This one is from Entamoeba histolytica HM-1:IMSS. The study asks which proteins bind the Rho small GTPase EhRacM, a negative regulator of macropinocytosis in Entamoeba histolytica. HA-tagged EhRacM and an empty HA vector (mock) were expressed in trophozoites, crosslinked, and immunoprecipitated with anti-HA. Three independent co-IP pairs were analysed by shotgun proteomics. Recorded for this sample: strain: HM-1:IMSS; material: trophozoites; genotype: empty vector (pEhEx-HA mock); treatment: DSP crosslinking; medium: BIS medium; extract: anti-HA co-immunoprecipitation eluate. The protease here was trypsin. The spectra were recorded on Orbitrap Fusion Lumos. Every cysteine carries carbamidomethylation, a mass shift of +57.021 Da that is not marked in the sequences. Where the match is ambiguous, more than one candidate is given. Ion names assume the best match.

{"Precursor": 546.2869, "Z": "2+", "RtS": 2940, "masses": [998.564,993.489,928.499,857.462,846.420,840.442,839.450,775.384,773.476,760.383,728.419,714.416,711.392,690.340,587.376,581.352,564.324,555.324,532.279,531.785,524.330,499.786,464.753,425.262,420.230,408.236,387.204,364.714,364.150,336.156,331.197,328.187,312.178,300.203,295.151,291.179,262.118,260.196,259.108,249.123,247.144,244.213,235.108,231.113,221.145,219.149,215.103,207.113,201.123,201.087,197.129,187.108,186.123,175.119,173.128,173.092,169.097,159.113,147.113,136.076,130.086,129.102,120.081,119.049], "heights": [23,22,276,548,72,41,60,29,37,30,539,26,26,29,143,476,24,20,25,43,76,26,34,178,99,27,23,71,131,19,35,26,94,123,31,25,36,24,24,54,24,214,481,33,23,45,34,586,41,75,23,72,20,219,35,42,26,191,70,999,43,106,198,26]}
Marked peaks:
175.119  y1 +R
312.178  y2 +H
425.262  y3 +L
524.330  y4 +V
581.352  y5 +G
291.179  y5^2
728.419  y6 +F
364.714  y6^2
857.462  y7 +E
928.499  y8 +A
464.753  y8^2
235.108  b2 +YA
364.150  b3 +E
295.151  y2-NH3
408.236  y3-NH3
564.324  y5-NH3
711.392  y6-NH3
839.450  y7-H2O
840.442  y7-NH3
420.230  y7-H2O^2
207.113  a2
336.156  a3
173.092  int AE-CO
201.087  int AE
120.081  imm F
136.076  imm Y
Interpretation: YAEFGVLHR
Certainty: 99%
Alternatives: none
Mods: none; Molecular formula: C51H74N14O13; Theoretical neutral mass: 1090.5560 Da; Source protein: Probable threonine--tRNA ligase, cytoplasmic (EHI_103730, C4LVL5); Protein positions: 393-401; Observed mass: 1090.559 Da; Order taken from the database: none